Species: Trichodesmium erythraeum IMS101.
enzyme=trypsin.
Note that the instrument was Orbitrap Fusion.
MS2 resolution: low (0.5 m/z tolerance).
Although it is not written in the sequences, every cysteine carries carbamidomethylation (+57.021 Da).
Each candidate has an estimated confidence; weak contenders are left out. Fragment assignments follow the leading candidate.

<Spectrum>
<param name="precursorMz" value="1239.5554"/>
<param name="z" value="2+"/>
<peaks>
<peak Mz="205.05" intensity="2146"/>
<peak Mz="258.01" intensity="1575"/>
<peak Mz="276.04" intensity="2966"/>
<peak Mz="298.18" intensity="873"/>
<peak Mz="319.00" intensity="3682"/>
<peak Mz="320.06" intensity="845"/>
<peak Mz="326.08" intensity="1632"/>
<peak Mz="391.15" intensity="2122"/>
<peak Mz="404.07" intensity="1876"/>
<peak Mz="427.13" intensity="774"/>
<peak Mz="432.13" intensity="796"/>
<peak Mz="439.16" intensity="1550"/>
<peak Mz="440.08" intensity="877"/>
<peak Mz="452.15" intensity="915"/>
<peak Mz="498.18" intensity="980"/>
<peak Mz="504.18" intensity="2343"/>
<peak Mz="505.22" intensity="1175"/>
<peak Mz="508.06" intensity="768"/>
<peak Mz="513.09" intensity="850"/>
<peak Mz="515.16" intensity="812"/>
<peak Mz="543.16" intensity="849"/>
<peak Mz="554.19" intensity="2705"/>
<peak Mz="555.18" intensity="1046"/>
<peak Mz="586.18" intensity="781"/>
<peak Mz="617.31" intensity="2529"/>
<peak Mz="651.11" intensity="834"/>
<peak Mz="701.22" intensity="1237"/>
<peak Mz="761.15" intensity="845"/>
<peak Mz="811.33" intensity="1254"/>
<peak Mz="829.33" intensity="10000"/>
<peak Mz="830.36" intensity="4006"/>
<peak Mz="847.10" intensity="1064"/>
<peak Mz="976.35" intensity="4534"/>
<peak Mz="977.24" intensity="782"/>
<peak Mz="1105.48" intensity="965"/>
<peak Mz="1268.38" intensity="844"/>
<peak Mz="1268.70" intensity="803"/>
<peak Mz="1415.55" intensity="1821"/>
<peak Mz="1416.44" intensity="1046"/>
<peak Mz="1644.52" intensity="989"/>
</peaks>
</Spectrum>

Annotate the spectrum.
b2 at 205.05, y2-H2O at 258.01, y2 at 276.04, b3 at 319.00, y3 at 391.15, a4 at 404.07, b4 at 432.13, y4 at 504.18, b5-H2O at 515.16, y5 at 617.31, y7-H2O at 811.33, y7 at 829.33, y7 isotope at 830.36, y8 at 976.35, y8 isotope at 977.24, y9 at 1105.48, y10 at 1268.38, y11 at 1415.55, y11 isotope at 1416.44

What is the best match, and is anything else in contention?
GM[Oxidation]NLTDGEGTAFYEFPDILDEK - high, 99%